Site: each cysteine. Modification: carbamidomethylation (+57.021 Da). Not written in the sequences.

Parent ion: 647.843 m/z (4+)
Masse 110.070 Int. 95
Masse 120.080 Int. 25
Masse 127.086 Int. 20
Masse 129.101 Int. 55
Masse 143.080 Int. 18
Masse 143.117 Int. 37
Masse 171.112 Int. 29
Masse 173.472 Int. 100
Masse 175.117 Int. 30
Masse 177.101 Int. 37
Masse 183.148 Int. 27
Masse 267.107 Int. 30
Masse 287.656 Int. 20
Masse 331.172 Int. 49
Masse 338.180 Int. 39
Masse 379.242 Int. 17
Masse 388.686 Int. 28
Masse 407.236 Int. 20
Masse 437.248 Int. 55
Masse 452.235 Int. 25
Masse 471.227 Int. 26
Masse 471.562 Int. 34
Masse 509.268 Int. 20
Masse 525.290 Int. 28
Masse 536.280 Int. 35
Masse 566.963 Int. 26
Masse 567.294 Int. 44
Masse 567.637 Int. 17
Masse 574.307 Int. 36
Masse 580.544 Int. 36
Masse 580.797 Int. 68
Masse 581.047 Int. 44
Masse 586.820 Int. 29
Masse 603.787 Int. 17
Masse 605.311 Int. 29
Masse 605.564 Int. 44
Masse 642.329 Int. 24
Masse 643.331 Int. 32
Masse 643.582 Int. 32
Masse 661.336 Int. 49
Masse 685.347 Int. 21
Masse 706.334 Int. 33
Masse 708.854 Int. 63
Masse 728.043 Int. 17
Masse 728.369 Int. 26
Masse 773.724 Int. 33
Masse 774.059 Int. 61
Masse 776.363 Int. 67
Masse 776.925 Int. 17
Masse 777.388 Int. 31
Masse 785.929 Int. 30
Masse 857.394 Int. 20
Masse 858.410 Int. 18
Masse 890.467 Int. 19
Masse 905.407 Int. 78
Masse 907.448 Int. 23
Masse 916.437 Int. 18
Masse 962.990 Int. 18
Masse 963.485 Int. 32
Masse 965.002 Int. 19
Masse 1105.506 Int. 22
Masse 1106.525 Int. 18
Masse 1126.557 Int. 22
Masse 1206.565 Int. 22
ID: GLVHEKPEGPKPLTSIEDSHVYR
Chance of being right: 0.99
Formula: C115H182N32O36
Share of listed intensity explained: 67%
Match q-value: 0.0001
Protein match: PDZ and LIM domain protein 3 (ROHU_014500, A0A498NTN3)
Taxon: Labeo rohita
Residues the ladder does not order: G1-L2, P7-E8, G9-K11, P12-L13, T14-S15
Labelled peaks:
ion	m/z
imm. H	110.07
y7	905.41
y20 4+ M+1	580.80
y6	776.36
y12 2+	708.85
y20 3+ M+1	774.06
y3	437.25
y5	661.34
y5 2+	331.17
y15 3+ M+1	567.29
y20 4+ M+2	581.05
y21 4+ M+1	605.56
y2	338.18
a2	143.12
y20 4+	580.54
y4	574.31
b5	536.28
y20 3+	773.72
precursor-NH3 4+	643.58
y17 2+ M+1	963.49
internal HE	267.11
y1	175.12
b15 2+	785.93
b2	171.11
y21 4+	605.31
b11 2+	586.82
y6 2+	388.69
y15 3+	566.96
y17 3+	642.33
y10	1206.57
y4 2+	287.66
internal PEGPK	509.27
b4	407.24
b8	890.47
y17 2+	962.99
b15-H2O 2+	776.93
y10 2+	603.79
a4	379.24
y19 3+	728.04

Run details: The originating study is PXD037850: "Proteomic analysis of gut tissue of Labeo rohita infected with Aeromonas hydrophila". The sample material stems from Labeo rohita. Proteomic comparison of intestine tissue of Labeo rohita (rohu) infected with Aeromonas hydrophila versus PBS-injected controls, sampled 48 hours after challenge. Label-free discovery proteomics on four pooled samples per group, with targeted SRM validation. Conditions of this sample: material: intestine tissue; treatment: vehicle (PBS injection); time: 48 hours post infection. Digestion was done with trypsin. MS/MS on Orbitrap Fusion, fragmentation by HCD.